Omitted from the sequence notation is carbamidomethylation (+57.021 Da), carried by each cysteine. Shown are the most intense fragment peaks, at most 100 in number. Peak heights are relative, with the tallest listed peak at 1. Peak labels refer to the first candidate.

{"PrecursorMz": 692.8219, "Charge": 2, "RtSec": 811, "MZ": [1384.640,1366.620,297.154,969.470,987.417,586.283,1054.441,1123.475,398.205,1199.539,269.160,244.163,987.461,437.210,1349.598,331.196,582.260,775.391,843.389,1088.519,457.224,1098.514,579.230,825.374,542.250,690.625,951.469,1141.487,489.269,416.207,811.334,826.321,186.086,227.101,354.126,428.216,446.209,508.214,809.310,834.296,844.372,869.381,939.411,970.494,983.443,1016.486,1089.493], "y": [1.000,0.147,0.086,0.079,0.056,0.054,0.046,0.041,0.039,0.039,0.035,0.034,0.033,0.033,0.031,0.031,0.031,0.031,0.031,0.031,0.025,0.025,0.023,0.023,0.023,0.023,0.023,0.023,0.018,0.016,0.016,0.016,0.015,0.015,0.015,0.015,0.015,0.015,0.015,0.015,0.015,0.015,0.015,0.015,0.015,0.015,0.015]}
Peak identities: b2 at 186.086, y2 at 244.163, y3 at 331.196, y4-H2O at 428.216, y7 at 775.391, b8-NH3 at 809.310, b8 at 826.321, b9 at 939.411, y9-H2O at 951.469, y9 at 969.470, b10 at 1054.441, y10 at 1098.514, b11-H2O at 1123.475, b11 at 1141.487, y11 at 1199.539
Interpretation: ANTEGHTDIDSPK [secure]
Modified residues: none
Elemental formula: C56H89N17O24
Mass error: +1.9 ppm
Explained intensity: 19%
Bonds covered: 8 of 12
Taxon: Mus musculus
Order not shown by the fragments: A1-N2, G5-H6, T7-D8, P12-K13

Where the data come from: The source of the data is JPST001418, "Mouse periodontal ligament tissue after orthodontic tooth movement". Sample organism: Mus musculus. PFA-fixed, EDTA-decalcified cryosections, laser microdissection; SDS extraction, in-gel trypsin digestion; nanoLC C18 40-min gradient on TripleTOF 5600+, data-dependent acquisition, triplicate injections; Mascot search, spectral counting. Conditions of this sample: strain: C57BL/6J; material: periodontal ligament, mesial side (compression); treatment: none (contralateral control molar); time: 14 days. The protein sample was treated with trypsin for digestion. Spectrometer: TripleTOF 5600.